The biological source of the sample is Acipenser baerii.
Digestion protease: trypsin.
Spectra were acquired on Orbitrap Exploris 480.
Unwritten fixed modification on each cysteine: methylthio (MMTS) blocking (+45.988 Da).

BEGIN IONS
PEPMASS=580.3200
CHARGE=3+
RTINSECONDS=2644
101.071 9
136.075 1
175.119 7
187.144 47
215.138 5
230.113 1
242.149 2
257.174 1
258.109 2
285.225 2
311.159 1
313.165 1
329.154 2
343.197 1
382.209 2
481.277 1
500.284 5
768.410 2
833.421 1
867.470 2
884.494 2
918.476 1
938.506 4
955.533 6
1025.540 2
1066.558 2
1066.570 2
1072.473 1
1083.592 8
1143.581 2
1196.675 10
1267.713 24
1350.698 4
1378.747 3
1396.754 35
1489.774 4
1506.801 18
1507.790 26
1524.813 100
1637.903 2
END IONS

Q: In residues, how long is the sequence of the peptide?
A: 15 residues long.

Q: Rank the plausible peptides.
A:
#1 TIQEALQAVREPVER (very strong)

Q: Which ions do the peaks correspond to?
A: 175.119 is y1 | 500.284 is y4 | 884.494 is y7 | 955.533 is y8 | 1083.592 is y9 | 1196.675 is y10 | 1267.713 is y11 | 1396.754 is y12 | 1524.813 is y13 | 1637.903 is y14 | 215.138 is b2 | 343.197 is b3 | 867.470 is y7-NH3 | 938.506 is y8-NH3 | 1066.558 is y9-NH3 | 1378.747 is y12-H2O | 1506.801 is y13-H2O | 1507.790 is y13-NH3 | 187.144 is a2 | 230.113 is int QE-CO | 242.149 is int IQ | 258.109 is int QE | 101.071 is imm Q

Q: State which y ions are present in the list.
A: y1, y4, y7, y8, y9, y10, y11, y12, y13 and y14.

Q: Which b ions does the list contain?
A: b2 and b3.

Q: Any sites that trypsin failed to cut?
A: 1, located after R10.

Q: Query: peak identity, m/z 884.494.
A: m/z 884.494, ion y7, the last 7 residues (VREPVER), charge 1+.